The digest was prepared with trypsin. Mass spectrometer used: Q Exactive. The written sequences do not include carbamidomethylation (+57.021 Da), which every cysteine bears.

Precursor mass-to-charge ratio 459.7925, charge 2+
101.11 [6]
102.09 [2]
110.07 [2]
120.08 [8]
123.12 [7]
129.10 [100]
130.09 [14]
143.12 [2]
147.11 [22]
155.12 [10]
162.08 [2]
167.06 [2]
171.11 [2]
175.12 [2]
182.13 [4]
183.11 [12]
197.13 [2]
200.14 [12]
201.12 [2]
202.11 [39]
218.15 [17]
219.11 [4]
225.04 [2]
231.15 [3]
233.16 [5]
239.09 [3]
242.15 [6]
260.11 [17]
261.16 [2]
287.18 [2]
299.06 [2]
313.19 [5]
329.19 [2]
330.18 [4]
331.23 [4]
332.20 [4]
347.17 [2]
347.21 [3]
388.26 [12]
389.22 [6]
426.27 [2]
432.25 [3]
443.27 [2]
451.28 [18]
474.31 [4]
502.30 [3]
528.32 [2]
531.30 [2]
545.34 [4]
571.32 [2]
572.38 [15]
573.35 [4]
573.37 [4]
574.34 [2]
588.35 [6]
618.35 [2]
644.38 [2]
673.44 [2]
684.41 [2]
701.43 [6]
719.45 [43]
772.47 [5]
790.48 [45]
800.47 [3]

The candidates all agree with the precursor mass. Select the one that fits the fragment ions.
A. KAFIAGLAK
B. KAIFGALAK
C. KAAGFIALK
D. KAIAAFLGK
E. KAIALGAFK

Best fit: A
Matching b and y ions: 12 for A, 9 for B, 7 for C, 5 for D and 5 for E.

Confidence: near certain, 99%
Assignments: 101.11 a1, 120.08 immonium F, 129.10 y1-H2O, 130.09 y1-NH3, 143.12 internal GL-CO, 147.11 y1, 171.11 internal GL, 182.13 b2-H2O, 183.11 b2-NH3, 200.14 b2, 201.12 y2-NH3, 218.15 y2, 219.11 internal AF, 233.16 internal FI-CO, 242.15 internal IAG, 261.16 internal FI, 313.19 internal AGLA, 330.18 b3-NH3, 331.23 y3, 332.20 internal AFI, 347.21 b3, 388.26 y4, 389.22 internal FIAG, 443.27 b4-NH3, 451.28 parent-NH3 2+, 571.32 b6-NH3, 572.38 y6, 588.35 b6, 673.44 a7, 684.41 b7-NH3, 701.43 b7, 719.45 y7, 772.47 b8, 790.48 y8